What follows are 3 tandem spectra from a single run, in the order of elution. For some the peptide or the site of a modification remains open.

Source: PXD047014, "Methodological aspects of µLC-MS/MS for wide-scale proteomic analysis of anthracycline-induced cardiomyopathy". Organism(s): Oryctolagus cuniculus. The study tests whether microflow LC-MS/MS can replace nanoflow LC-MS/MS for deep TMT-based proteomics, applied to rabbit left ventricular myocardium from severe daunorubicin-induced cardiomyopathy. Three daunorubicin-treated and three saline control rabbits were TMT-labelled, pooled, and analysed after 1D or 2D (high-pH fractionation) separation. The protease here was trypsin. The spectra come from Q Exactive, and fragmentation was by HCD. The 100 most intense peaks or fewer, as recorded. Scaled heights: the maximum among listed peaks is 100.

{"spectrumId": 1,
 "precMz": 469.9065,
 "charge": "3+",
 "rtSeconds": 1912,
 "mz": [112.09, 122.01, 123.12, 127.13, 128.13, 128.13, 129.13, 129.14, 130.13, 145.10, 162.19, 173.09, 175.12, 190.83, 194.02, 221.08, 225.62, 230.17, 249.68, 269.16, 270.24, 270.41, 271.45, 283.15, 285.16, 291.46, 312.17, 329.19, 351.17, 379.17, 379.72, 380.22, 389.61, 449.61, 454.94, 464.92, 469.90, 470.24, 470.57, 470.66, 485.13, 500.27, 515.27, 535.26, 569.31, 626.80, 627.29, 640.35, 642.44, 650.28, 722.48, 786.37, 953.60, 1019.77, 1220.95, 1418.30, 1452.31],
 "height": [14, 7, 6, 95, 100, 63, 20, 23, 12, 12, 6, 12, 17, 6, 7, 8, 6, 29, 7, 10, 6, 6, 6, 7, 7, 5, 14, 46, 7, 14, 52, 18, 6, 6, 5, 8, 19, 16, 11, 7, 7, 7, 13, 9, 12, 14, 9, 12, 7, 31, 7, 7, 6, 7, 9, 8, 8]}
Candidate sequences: {"[TMT6plex]-C[Methylthio]VGDTATRPGR": "80%"}
Measured neutral mass: 1406.698 Da
Labelled peaks: imm. R-NH3 112.09 | tag reporter 127.13 | tag reporter 128.13 | tag reporter 128.13 | tag reporter 129.13 | tag reporter 129.14 | tag reporter 130.13 | internal TA-CO 145.10 | internal TA 173.09 | y1 175.12 | tag ion 230.17 | y5-NH3²⁺ 285.16 | y3-NH3 312.17 | y3 329.19 | a1 351.17 | b1 379.17 | y7²⁺ 379.72 | y7²⁺ M+1 380.22 | precursor³⁺ 469.90 | precursor³⁺ M+1 470.24 | precursor³⁺ M+2 470.57 | y10²⁺ 515.27 | b3 535.26 | y5-NH3 569.31 | y6-NH3 640.35 | b4 650.28

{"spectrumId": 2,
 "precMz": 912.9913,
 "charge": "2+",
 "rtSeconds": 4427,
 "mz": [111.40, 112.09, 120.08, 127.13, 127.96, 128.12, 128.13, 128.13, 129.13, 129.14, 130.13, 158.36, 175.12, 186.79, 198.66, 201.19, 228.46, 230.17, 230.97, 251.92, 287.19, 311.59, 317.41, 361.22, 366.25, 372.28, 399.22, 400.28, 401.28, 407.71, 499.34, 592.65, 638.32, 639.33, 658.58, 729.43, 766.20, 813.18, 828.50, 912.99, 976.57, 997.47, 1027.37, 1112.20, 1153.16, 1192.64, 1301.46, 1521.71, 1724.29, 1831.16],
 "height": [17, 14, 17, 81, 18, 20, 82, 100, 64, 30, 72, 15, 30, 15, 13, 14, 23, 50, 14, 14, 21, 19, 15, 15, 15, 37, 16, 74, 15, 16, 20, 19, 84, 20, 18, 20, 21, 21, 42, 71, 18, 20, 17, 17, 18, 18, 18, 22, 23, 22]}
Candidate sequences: {"[TMT6plex]-GLVTEVFPDSTFQR": "85%"}
Error: +3.3 ppm
Intensity explained: 66%
Measured neutral mass: 1823.968 Da
Labelled peaks: imm. F 120.08 | tag reporter 127.13 | tag reporter 128.12 | tag reporter 128.13 | tag reporter 128.13 | tag reporter 129.13 | tag reporter 129.14 | tag reporter 130.13 | y1 175.12 | tag ion 230.17 | b1 287.19 | a2 372.28 | b2 400.28 | b2 M+1 401.28 | b3 499.34 | y5 638.32 | y5 M+1 639.33 | b5 729.43 | b6 828.50 | precursor²⁺ 912.99 | y8 997.47

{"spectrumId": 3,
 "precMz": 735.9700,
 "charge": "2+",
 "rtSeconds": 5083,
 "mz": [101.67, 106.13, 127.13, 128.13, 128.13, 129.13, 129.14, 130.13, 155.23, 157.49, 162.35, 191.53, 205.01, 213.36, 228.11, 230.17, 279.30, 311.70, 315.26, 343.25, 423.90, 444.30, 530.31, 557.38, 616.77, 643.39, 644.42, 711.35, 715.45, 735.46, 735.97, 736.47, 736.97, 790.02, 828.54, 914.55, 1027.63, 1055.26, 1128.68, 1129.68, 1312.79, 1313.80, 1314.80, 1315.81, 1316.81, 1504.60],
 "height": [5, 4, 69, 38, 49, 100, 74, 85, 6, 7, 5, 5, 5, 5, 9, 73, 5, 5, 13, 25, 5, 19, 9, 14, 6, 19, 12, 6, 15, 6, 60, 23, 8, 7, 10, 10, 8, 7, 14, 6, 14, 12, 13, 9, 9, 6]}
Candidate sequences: not identified
Measured neutral mass: 1469.925 Da